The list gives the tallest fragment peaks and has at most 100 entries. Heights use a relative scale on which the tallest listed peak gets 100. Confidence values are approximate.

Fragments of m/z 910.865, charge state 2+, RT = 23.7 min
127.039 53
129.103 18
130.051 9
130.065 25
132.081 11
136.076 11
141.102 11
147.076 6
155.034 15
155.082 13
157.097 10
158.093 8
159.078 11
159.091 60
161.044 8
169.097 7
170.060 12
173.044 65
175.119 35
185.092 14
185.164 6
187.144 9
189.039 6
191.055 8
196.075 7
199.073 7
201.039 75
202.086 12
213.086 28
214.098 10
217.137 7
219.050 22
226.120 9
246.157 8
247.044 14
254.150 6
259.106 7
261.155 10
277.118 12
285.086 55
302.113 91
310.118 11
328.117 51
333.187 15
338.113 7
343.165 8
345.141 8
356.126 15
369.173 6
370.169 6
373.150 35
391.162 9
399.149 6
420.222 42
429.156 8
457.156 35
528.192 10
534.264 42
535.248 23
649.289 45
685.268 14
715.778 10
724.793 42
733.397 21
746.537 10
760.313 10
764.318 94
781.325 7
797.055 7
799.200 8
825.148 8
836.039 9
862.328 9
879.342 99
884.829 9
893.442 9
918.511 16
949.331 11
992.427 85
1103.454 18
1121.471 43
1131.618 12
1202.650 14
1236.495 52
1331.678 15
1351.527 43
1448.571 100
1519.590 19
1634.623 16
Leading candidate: WDAPDDELDN[Deamidated]DNSSAR
Certainty: 85%
Lower-ranked matches: WDAPDDELDNDN[Deamidated]SSAR (15%)
Modifications: deamidation on N10 | Chemical formula: C73H105N21O34 | Calculated monoisotopic mass: 1819.7133 Da | Explained intensity: 58% | Bonds covered: 15 of 15 | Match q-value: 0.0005 | Precursor neutral mass: 1819.715 Da | Stretches of unproven order: none
Annotated peaks (best match):
  141.102 internal AP-CO
  158.093 y1-NH3
  159.078 internal SA
  159.091 W immonium
  169.097 internal AP
  175.119 y1
  185.092 internal PD-CO
  213.086 internal PD
  246.157 y2
  302.113 b2
  328.117 internal PDD
  333.187 y3
  373.150 b3
  399.149 internal DAPD
  420.222 y4
  457.156 internal PDDE
  534.264 y5
  649.289 y6
  685.268 internal PDDELD
  715.778 y13-H2O++
  724.793 y13++
  760.313 y14++
  764.318 y7
  879.342 y8
  992.427 y9
  1103.454 y10-H2O
  1121.471 y10
  1236.495 y11
  1351.527 y12
  1448.571 y13
  1634.623 y15

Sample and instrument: Digestion enzyme: trypsin. Instrument and fragmentation method: Q Exactive HF, HCD.